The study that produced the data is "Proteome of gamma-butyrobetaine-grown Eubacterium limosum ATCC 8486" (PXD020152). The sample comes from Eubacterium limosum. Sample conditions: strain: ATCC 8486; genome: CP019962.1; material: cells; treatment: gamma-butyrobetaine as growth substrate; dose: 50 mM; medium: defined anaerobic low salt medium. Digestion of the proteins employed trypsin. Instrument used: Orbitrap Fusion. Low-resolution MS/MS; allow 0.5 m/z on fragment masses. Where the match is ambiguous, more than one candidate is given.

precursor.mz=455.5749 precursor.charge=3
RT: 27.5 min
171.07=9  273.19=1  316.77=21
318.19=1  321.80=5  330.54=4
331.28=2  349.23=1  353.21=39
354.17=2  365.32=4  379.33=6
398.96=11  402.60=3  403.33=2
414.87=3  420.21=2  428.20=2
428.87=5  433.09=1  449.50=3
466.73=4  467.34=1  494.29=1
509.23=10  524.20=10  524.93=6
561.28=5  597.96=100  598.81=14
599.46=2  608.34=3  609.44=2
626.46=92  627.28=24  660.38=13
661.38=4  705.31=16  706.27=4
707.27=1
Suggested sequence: LGFDKVPVC[+57.0215]MAK
Match confidence: very high, 99%
Chemical formula: C61H101N15O16S2; Monoisotopic mass: 1363.6992 Da; Error: +2.7 ppm; Intensity explained: 78%; From protein: Formate--tetrahydrofolate ligase (fhs, A0AAC9QSG9); Residues: 480-491; Species: Eubacterium limosum; Precursor neutral mass: 1363.703 Da; Order taken from the database: M10-K12
Explained peaks: 349.23 [y3], 509.23 [y4], 608.34 [y5], 705.31 [y6], 353.21 [y6(2+)], 402.60 [y7(2+)], 466.73 [y8(2+)], 524.20 [y9(2+)], 597.96 [y10(2+)], 398.96 [y10(3+)], 626.46 [y11(2+)], 171.07 [b2], 318.19 [b3], 561.28 [b5], 660.38 [b6], 379.33 [b7(2+)], 428.87 [b8(2+)], 321.80 [b6-18(2+)], 609.44 [y5 iso1], 661.38 [b6 iso1], 706.27 [y6 iso1]